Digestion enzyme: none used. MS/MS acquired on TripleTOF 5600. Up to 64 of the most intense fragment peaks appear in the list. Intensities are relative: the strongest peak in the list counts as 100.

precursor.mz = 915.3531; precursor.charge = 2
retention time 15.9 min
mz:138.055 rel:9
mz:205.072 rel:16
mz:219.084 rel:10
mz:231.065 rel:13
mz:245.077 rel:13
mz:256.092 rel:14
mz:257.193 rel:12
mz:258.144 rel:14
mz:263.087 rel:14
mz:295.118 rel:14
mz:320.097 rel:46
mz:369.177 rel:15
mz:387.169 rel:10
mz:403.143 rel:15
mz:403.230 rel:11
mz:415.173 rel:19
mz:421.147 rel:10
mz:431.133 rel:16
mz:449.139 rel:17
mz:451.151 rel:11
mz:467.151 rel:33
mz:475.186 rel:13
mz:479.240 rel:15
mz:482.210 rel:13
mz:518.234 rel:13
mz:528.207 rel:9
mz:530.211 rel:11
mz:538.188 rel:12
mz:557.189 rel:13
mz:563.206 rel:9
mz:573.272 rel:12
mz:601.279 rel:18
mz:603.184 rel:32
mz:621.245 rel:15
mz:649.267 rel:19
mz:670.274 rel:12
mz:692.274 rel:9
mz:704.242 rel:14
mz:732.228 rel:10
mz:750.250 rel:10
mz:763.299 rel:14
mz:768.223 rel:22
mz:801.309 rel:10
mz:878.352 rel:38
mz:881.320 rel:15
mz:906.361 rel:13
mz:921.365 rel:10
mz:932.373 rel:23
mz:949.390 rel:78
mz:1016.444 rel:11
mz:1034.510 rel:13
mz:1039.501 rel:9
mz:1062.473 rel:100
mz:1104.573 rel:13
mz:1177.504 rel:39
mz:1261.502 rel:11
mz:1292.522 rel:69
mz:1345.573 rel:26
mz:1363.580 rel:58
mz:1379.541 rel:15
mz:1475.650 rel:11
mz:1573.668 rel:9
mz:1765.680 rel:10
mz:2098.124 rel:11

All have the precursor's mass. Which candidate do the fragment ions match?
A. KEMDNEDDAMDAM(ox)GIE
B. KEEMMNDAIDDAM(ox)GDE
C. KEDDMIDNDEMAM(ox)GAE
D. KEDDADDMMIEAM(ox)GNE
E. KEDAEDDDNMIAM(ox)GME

KEEMMNDAIDDAM(ox)GDE, choice B.

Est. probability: 0.99
What each peak is:
219.084 internal-AM(ox)
231.065 internal-DD
245.077 y2-H2O
258.144 b2
263.087 y2
320.097 y3
369.177 b3-H2O
403.143 y4-CH4SO
449.139 y4-H2O
467.151 y4
475.186 b8²⁺
518.234 b4
538.188 y5
649.267 b5
704.242 y7-CH4SO
750.250 y7-H2O
763.299 b6
768.223 y7
878.352 b7
881.320 y8
906.361 parent-H2O²⁺
932.373 b8-NH3
949.390 b8
1062.473 b9
1177.504 b10
1292.522 b11
1345.573 b12-H2O
1363.580 b12